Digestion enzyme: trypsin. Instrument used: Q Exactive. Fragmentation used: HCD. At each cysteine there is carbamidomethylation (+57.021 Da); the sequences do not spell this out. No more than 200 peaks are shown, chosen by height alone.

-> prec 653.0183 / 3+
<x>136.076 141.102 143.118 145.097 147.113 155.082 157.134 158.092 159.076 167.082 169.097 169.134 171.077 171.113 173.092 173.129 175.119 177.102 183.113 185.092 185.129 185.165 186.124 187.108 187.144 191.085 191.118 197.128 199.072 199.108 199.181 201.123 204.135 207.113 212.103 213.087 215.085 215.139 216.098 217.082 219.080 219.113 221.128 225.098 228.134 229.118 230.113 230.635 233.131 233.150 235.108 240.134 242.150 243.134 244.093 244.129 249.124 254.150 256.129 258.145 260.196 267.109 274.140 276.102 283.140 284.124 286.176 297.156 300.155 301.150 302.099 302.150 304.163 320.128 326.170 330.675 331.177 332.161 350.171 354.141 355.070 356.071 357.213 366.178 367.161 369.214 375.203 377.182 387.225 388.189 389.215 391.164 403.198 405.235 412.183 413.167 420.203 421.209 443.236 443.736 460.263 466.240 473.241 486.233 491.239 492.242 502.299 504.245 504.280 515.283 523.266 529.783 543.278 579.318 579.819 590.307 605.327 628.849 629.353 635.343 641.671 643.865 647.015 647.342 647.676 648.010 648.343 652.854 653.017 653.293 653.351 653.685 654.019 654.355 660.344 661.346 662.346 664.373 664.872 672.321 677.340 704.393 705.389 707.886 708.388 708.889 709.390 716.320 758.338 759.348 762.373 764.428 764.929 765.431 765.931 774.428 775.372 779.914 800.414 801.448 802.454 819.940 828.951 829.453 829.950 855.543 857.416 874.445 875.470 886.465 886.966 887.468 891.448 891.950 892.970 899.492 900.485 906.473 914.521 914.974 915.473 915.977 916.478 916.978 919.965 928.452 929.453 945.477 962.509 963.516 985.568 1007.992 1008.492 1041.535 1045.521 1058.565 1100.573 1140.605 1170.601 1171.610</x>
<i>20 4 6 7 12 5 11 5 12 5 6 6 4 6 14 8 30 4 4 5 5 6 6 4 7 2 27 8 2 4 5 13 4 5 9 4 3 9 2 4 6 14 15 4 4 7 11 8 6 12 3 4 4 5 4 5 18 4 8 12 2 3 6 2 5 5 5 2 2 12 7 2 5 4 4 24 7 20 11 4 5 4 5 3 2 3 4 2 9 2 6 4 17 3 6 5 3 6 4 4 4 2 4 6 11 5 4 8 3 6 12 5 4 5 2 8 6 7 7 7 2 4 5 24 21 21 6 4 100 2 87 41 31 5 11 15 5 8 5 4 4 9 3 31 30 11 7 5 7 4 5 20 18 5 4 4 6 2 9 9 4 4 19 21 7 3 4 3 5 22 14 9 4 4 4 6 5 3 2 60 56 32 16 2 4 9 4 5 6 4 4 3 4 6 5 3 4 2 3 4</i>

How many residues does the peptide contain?
18 amino acid residues.

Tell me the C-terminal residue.
The residue is arginine (R).

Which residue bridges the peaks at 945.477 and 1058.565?
The residue matching the gap of 113.088 is leucine or isoleucine (L/I), residue mass 113.084.

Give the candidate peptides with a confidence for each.
KGDEISAVVLAVDAERER (confidence 99%)

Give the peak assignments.
158.09 y1-NH3
169.10 b2-NH3
175.12 y1
186.12 b2
230.64 y3^2
240.13 int SAV-H2O
258.15 int SAV
283.14 b3-H2O
284.12 b3-NH3
301.15 b3
302.10 int GDE
304.16 y2
330.68 y5^2
331.18 y5^2 isotope
357.21 int SAVV
388.19 y6^2
412.18 b4-H2O
413.17 b4-NH3
443.24 y3-NH3
460.26 y3
473.24 y8^2
486.23 int AERE
515.28 a5
529.78 y9^2
543.28 b5
579.32 y10^2
579.82 y10^2 isotope
628.85 y11^2
629.35 y11^2 isotope
647.02 precursor-H2O^3
647.34 precursor-NH3^3
647.68 precursor-NH3^3 isotope
648.01 precursor-NH3^3 2nd isotope
648.34 precursor-NH3^3 3rd isotope
653.02 precursor^3
653.35 precursor^3 isotope
653.69 precursor^3 2nd isotope
654.02 precursor^3 3rd isotope
660.34 y5
664.37 y12^2
664.87 y12^2 isotope
707.89 y13^2
708.39 y13^2 isotope
708.89 y13^2 2nd isotope
709.39 y13^2 3rd isotope
758.34 y6-NH3
759.35 y6-NH3 isotope
764.43 y14^2
764.93 y14^2 isotope
765.43 y14^2 2nd isotope
765.93 y14^2 3rd isotope
775.37 y6
800.41 b8
819.94 y15-H2O^2
828.95 y15^2
829.45 y15^2 isotope
829.95 y15^2 2nd isotope
857.42 y7-NH3
874.45 y7
886.47 y16^2
886.97 y16^2 isotope
887.47 y16^2 2nd isotope
899.49 b9
914.97 y17^2
915.47 y17^2 isotope
915.98 y17^2 2nd isotope
916.48 y17^2 3rd isotope
928.45 y8-NH3
929.45 y8-NH3 isotope
945.48 y8
1041.54 y9-NH3
1058.57 y9
1140.61 y10-NH3

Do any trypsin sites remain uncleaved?
2, located after K1 and R16.

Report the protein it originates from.
30S ribosomal protein S1 (rpsA, B6EIY0), residues 411 to 428.